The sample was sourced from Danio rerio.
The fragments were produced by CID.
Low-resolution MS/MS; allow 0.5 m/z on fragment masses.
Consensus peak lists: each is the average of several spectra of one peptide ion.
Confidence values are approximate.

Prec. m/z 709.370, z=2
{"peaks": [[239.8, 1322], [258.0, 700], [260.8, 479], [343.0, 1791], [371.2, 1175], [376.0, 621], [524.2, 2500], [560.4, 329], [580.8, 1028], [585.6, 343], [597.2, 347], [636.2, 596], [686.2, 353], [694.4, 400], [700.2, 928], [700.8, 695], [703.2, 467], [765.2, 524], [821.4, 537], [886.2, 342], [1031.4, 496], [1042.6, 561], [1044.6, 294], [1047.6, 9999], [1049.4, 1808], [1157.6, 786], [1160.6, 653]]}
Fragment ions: 376.0: y3 +DNK | 821.4: y7 | 1047.6: y9 +PE | 524.2: y9^2 | 1160.6: y10 +I | 580.8: y10^2 | 258.0: b3 +ASV | 371.2: b4 +I | 597.2: b6 +PE | 1042.6: b10 | 1157.6: b11 +D | 765.2: b8-NH3 | 343.0: a4 | 700.2: parent-H2O^2
Leading candidate: ASVIPEGQFIDNK (0.99)
Modifications: none | Formula: C63H100N16O21 | Monoisotopic mass: 1416.7249 Da